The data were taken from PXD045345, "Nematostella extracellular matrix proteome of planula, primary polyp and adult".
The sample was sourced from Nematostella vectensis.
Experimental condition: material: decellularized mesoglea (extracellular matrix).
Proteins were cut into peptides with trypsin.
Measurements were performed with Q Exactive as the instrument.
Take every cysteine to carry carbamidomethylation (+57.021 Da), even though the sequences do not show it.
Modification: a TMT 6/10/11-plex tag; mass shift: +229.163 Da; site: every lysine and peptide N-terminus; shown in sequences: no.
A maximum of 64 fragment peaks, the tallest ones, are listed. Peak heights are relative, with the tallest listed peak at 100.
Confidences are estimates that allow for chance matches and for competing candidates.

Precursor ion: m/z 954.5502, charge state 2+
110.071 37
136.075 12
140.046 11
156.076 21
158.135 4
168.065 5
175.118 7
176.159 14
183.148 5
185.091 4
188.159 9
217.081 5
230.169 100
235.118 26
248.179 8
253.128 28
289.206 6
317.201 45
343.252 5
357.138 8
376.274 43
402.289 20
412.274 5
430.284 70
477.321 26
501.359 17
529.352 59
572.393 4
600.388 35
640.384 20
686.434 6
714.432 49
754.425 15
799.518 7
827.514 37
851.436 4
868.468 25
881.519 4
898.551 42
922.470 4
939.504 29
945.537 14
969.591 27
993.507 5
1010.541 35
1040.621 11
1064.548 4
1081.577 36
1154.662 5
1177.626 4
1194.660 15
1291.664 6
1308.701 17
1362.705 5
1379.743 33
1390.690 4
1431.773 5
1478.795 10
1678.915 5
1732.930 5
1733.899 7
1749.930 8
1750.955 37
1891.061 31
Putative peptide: SLVANLAAANNYTK 0.99
Mods: only the fixed ones
Chemical formula: C79[13C]8H144N20[15N]2O25
Calculated monoisotopic mass: 1907.0882 Da
Error: -1.2 ppm
Explained intensity: 75%
Cleavages seen: 13 of 13
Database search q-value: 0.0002
Organism: Nematostella vectensis
Residues the ladder does not order: none
Assigned peaks: 136.08: immonium Y, 230.17: intact tag, 289.21: a1+, 317.20: b1+, 376.27: y1+, 402.29: a2+, 412.27: b2-H2O+, 430.28: b2+, 477.32: y2+, 501.36: a3+, 529.35: b3+, 572.39: a4+, 600.39: b4+, 640.38: y3+, 686.43: a5+, 714.43: b5+, 754.43: y4+, 799.52: a6+, 827.51: b6+, 851.44: y5-NH3+, 868.47: y5+, 881.52: b7-NH3+, 898.55: b7+, 922.47: y6-NH3+, 939.50: y6+, 945.54: parent-H2O++, 969.59: b8+, 993.51: y7-NH3+, 1010.54: y7+, 1040.62: b9+, 1064.55: y8-NH3+, 1081.58: y8+, 1154.66: b10+, 1177.63: y9-NH3+, 1194.66: y9+, 1308.70: y10+, 1362.71: y11-NH3+, 1379.74: y11+, 1431.77: b12+, 1478.80: y12+